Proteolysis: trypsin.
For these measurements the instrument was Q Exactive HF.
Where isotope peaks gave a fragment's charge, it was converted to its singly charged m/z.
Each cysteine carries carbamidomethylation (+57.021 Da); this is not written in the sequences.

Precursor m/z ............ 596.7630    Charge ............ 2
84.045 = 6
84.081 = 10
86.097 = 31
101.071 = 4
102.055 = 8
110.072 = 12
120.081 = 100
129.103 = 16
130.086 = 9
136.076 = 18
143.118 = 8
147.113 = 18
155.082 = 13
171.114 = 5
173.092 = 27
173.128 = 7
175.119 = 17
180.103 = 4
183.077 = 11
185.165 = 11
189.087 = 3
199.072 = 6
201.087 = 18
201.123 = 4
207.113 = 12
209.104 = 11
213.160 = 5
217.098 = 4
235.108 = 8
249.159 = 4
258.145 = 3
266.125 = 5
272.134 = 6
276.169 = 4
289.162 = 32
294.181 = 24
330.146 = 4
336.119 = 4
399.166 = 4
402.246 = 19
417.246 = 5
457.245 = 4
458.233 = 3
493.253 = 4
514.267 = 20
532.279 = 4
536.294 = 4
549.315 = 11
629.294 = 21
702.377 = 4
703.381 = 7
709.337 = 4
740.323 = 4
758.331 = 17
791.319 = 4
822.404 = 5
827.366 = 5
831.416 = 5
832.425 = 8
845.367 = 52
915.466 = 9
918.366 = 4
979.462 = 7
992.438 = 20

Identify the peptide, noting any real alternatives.
1. EAFSEDGYFK (near certain, 99%)

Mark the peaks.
[(84.045, "imm(E-H2O)"), (84.081, "imm(K-NH3)"), (102.055, "a1"), (120.081, "imm(F)"), (129.103, "y1-H2O"), (130.086, "y1-NH3"), (136.076, "imm(Y)"), (147.113, "y1"), (173.092, "a2"), (183.077, "b2-H2O"), (201.087, "b2"), (207.113, "int FS-CO"), (217.098, "int FS-H2O"), (235.108, "int FS"), (276.169, "y2-H2O"), (294.181, "y2"), (330.146, "b3-H2O"), (336.119, "int DGY"), (457.245, "y3"), (514.267, "y4"), (629.294, "y5"), (740.323, "y6-H2O"), (758.331, "y6"), (845.367, "y7"), (992.438, "y8")]

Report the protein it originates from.
Phenylacetyl-CoA ligase (SMACR_04571, A0A8S9A748), residues 411 to 420.

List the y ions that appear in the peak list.
y1, y2, y3, y4, y5, y6, y7 and y8.